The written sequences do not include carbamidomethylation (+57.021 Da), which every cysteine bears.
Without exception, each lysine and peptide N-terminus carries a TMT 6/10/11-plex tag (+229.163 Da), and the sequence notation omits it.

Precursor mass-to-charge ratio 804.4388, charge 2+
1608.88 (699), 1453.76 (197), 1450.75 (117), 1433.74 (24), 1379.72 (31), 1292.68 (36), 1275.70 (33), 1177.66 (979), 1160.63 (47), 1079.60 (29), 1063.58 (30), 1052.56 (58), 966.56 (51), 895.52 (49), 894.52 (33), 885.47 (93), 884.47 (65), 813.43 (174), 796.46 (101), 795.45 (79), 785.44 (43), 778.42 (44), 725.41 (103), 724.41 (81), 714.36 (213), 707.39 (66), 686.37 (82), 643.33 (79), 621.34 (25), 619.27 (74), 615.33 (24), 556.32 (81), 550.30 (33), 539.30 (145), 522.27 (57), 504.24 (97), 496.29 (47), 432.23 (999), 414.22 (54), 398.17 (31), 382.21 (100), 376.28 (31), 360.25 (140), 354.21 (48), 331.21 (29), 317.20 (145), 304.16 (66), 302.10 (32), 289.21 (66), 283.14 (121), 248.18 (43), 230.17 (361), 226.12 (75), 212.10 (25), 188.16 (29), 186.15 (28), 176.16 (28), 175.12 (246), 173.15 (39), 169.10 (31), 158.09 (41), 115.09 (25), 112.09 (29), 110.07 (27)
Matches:
* SDPNAVAPAPQGVR [high, 99%]
Modified residues: only the fixed ones | Chemical formula: C66[13C]4H115N20[15N]O22 | Explained intensity: 50% | Protein match: Proline/serine-rich coiled-coil protein 1 (PSRC1, Q6PGN9) | Protein positions: 50-63 | Order not fixed by the main ion series: P8-A9, P10-Q11, G12-V13
Assigned peaks:
y1	175.12
y3	331.21
y5	556.32
y7	724.41
y8	795.45
y9	894.52
y11	1079.60
b1	317.20
b2	432.23
b4	643.33
b5	714.36
b6	813.43
b7	884.47
b9	1052.56
y1-NH3	158.09
y5-NH3	539.30
y7-NH3	707.39
y8-NH3	778.42
b2-H2O	414.22
a1	289.21
a4	615.33
a5	686.37
a6	785.44
int PNA	283.14
int PNAV	382.21
int DPNA	398.17
int PNAVAP	550.30
imm(R-NH3)	112.09
cleaved tag	230.17

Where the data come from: Taxonomy: Homo sapiens. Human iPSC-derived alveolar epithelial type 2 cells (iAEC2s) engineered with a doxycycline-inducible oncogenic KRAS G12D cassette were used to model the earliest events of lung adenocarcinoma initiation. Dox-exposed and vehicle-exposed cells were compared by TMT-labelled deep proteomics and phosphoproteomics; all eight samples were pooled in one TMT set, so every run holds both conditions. Sample details: strain: iPSC line with NKX2-1 GFP and SFTPC tdTomato reporters; material: iPSC-derived alveolar epithelial type 2 cells; genotype: doxycycline-inducible KRAS G12D in AAVS1; extract: whole proteome; tmt mix: doxycycline vs vehicle. Proteins were digested with trypsin. The peptides were measured on Q Exactive HF-X. Note that fragments of known charge are reported as if singly charged.